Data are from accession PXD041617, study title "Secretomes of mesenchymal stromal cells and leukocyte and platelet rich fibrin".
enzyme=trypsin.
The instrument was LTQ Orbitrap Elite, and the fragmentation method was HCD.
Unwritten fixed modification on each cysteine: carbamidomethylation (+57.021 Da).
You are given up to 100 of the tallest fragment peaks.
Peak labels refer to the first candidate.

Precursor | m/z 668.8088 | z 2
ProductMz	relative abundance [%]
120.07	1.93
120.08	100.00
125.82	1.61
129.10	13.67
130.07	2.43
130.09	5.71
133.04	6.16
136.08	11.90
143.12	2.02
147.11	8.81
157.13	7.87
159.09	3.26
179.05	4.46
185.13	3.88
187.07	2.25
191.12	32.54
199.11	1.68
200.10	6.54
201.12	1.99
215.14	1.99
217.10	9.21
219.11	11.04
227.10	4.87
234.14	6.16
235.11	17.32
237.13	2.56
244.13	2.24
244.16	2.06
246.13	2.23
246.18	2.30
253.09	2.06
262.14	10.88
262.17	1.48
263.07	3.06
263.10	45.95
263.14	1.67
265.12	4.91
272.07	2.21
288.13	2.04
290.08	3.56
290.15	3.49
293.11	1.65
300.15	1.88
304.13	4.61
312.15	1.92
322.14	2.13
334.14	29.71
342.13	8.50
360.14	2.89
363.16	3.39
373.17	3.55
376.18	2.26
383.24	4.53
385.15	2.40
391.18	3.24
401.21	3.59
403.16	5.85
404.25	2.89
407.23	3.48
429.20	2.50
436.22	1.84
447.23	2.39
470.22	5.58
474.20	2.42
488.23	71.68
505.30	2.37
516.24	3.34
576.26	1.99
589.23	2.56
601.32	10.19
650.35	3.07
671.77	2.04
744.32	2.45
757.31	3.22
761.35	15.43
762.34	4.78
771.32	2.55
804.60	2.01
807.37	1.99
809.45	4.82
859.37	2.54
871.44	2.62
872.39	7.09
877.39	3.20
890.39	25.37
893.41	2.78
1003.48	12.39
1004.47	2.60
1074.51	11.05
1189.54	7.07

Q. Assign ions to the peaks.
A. y(1) +K at 147.11, y(2) +D at 262.14, y(3) +E at 391.18, y(4) +P at 488.23, y(5) +L at 601.32, y(6) +C at 761.35, y(7) +E at 890.39, y(8) +L at 1003.48, y(9) +A at 1074.51, y(10) +D at 1189.54, b(2) +FD at 263.10, b(3) +A at 334.14, b(4) +L at 447.23, b(5) +E at 576.26, y(1)-H2O at 129.10, y(1)-NH3 at 130.09, y(2)-H2O at 244.13, y(3)-H2O at 373.17, y(4)-H2O at 470.22, y(6)-NH3 at 744.32, y(7)-H2O at 872.39, a(2) at 235.11, int AL-CO at 157.13, int AL at 185.13, int DA at 187.07, int PE-CO at 199.11, int PE at 227.10, int DAL at 300.15, int PED at 342.13, int LEC-H2O at 385.15, int LEC at 403.16, int DALE at 429.20, imm F at 120.08, imm C(cam) at 133.04

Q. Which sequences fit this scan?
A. FDALECLPEDK [confident, 99%]

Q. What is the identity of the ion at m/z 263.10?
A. m/z 263.10 is assigned as b(2), that is, the first 2 residues (FD), charge 1+.